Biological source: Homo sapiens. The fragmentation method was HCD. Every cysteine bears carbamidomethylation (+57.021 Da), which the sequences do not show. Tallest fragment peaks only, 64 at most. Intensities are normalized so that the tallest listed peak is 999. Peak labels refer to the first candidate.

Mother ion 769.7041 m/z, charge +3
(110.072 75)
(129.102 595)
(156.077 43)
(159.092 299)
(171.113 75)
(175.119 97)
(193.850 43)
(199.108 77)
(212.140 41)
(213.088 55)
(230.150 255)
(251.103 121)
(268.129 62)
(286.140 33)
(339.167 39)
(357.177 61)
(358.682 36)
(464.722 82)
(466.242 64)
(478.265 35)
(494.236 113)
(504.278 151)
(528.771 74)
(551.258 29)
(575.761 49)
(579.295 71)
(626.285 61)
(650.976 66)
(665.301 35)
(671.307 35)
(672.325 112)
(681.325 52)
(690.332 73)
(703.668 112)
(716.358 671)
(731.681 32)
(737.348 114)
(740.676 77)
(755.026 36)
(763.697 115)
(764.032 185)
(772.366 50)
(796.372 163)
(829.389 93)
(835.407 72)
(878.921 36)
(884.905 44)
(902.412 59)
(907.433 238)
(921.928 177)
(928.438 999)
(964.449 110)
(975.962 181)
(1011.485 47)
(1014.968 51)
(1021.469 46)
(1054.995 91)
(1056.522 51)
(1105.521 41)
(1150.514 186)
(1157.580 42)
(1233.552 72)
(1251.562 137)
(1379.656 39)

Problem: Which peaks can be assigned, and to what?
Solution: {"175.119": "y1 +R", "504.278": "y4 +VTE", "716.358": "y6 +PD", "358.682": "y6(2+)", "928.438": "y8 +PD", "464.722": "y8(2+)", "528.771": "y9(2+) +K", "1157.580": "y10 +T", "579.295": "y10(2+)", "672.325": "y12(2+) +GE", "772.366": "y14(2+) +AE", "878.921": "y16(2+) +NV", "907.433": "y17(2+) +G", "975.962": "y18(2+) +H", "1011.485": "y19(2+) +A", "1054.995": "y20(2+) +S", "703.668": "y20(3+)", "1105.521": "y21(2+) +T", "737.348": "y21(3+)", "199.108": "b2 +PT", "286.140": "b3 +S", "357.177": "b4 +A", "494.236": "b5 +H", "551.258": "b6 +G", "665.301": "b7 +N", "835.407": "b9 +VA", "964.449": "b10 +E", "1021.469": "b11 +G", "1150.514": "b12 +E", "575.761": "b12(2+)", "1251.562": "b13 +T", "626.285": "b13(2+)", "1379.656": "b14 +K", "690.332": "b14(2+)", "796.372": "b16(2+) +PD", "902.412": "b18(2+) +PD", "268.129": "b3-H2O", "339.167": "b4-H2O", "1233.552": "b13-H2O", "681.325": "b14-H2O(2+)", "171.113": "a2", "466.242": "a5", "763.697": "parent-H2O(3+)", "764.032": "parent-NH3(3+)", "212.140": "internal TK-H2O", "213.088": "internal PD", "230.150": "internal TK", "110.072": "immonium H"}

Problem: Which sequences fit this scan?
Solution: PTSAHGNVAEGETKPDPDVTER
Conf.: 99%